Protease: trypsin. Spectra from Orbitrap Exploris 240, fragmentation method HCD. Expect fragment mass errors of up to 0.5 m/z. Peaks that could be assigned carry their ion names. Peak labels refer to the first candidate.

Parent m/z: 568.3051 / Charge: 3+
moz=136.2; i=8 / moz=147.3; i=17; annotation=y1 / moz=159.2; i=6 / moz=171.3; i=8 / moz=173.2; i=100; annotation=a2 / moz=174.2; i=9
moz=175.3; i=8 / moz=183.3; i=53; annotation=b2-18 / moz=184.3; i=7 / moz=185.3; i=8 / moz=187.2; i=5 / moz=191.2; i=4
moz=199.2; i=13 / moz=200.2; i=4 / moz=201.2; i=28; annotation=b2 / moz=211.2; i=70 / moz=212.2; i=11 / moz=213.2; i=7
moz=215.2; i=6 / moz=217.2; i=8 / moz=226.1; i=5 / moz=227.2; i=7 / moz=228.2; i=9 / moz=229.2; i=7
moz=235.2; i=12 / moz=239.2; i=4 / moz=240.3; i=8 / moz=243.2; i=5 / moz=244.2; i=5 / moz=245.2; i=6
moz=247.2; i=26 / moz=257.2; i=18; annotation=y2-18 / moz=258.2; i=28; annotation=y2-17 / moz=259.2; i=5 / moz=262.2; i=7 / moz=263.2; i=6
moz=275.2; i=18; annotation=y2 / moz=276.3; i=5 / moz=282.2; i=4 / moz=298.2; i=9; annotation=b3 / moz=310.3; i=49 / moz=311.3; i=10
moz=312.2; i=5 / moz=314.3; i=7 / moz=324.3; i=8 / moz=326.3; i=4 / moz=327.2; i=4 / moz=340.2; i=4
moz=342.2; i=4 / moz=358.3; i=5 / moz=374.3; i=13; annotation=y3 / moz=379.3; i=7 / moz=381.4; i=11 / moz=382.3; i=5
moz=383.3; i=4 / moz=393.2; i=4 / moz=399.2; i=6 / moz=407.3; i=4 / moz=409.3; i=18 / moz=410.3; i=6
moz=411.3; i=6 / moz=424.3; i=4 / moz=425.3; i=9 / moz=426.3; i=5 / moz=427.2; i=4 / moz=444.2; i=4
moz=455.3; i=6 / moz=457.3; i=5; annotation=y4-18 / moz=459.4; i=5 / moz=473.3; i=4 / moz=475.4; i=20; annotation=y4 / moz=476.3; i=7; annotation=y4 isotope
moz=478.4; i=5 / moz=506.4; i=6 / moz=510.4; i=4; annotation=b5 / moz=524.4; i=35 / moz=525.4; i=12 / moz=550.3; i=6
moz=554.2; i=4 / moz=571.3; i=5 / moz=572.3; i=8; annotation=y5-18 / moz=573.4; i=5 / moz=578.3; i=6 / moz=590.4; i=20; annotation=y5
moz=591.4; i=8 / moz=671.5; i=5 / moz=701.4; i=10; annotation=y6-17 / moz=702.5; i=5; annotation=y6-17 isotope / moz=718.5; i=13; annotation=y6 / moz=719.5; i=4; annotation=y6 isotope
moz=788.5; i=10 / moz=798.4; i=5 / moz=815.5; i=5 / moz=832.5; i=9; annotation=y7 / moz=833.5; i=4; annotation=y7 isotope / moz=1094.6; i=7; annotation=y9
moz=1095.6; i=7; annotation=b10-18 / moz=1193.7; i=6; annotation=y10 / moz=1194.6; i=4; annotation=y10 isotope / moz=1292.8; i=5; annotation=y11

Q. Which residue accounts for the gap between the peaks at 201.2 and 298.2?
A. The step is 97.0; proline (P) has residue mass 97.1 and matches it.

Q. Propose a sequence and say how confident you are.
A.
#1 SLPLVVDFNQDTVQK [99%]

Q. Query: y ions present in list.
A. y1, y2, y3, y4, y5, y6, y7, y9, y10 and y11.